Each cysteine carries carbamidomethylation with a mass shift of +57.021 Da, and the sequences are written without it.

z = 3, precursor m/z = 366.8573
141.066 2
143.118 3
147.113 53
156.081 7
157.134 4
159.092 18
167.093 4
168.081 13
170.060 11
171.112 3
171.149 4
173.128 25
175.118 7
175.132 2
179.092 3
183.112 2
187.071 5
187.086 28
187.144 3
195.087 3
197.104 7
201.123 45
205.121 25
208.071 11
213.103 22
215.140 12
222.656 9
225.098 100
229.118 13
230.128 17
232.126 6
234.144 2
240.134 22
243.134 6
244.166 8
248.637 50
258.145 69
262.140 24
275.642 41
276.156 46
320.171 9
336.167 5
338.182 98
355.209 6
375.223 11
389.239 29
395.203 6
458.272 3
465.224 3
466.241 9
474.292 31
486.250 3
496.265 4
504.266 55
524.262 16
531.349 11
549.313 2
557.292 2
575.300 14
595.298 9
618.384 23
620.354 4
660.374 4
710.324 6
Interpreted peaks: {"b2": 225.10, "b3": 338.18, "y2-H2O": 258.15, "y4": 504.27, "y1": 147.11, "y2": 276.16, "internal DI-CO": 201.12, "y3": 389.24, "imm W": 159.09, "b4": 524.26, "y5": 575.30, "internal DI": 229.12, "internal IE-CO": 215.14, "b3-H2O": 320.17, "b5": 595.30, "a2": 197.10, "internal IE": 243.13, "b6": 710.32, "internal AD": 187.07, "a4": 496.27, "y5-H2O": 557.29}
Shortlist: {"SHLWADIEK": 0.99}
Precursor mass error: -0.4 ppm | Explained intensity: 56% | Bond coverage: 7 of 8 | Source protein: Large ribosomal subunit protein uL4 (rpl-4, O02056) | Residues: 173-181 | Species: Caenorhabditis elegans | Measured neutral mass: 1097.550 Da

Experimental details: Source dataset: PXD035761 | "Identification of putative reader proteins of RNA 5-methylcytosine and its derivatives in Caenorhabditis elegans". The biological source of the sample is Caenorhabditis elegans. Conditions of this sample: material: whole worm lysate, RNA bait pulldown; time: gravid adult; medium: NGM plates with E. coli HB101. The proteins were cleaved with trypsin. Data were collected on Q Exactive. Processing: isotope clusters collapsed and converted to charge 1; other peaks left as measured.